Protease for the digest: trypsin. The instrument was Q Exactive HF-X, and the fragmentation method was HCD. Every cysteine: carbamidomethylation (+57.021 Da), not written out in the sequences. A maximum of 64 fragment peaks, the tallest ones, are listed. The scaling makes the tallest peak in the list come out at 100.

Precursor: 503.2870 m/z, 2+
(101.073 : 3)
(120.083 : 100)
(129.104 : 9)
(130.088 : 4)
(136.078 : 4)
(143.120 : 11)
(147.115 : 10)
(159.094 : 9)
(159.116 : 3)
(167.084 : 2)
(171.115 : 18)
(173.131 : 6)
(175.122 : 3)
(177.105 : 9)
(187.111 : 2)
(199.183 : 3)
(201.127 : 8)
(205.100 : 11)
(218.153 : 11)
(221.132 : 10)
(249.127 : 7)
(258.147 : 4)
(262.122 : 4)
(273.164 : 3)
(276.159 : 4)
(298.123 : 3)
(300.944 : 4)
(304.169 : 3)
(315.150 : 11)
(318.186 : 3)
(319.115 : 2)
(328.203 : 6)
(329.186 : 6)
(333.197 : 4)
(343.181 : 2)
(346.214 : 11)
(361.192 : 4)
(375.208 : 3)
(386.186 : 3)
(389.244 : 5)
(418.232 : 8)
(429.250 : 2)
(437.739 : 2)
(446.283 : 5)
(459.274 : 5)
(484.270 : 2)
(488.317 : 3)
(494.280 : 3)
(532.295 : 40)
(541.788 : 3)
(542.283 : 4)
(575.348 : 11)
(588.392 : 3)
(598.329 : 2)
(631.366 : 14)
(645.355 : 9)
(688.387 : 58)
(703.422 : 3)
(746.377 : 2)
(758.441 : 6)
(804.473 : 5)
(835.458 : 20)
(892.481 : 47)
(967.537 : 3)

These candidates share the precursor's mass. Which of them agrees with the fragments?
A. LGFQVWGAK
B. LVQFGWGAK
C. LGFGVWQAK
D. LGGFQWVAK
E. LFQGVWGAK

Choice C, LGFGVWQAK.

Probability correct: 0.99
Peaks accounted for:
120.08	imm(F)
688.39	y6
892.48	y8
532.30	y4
835.46	y7
171.12	b2
631.37	y5
315.15	internal-WQ
218.15	y2
346.21	y3
143.12	a2
205.10	internal-GF
147.12	y1
177.11	internal-GF-CO
159.09	imm(W)
129.10	y1-H2O
418.23	y7^2+
201.13	y2-NH3
328.20	y3-H2O
329.19	y3-NH3
130.09	y1-NH3
361.19	internal-GFGV
262.12	internal-GFG
375.21	b4
386.19	internal-WQA
318.19	b3
304.17	internal-FGV
101.07	imm(Q)
494.28	precursor-H2O^2+
343.18	internal-GVW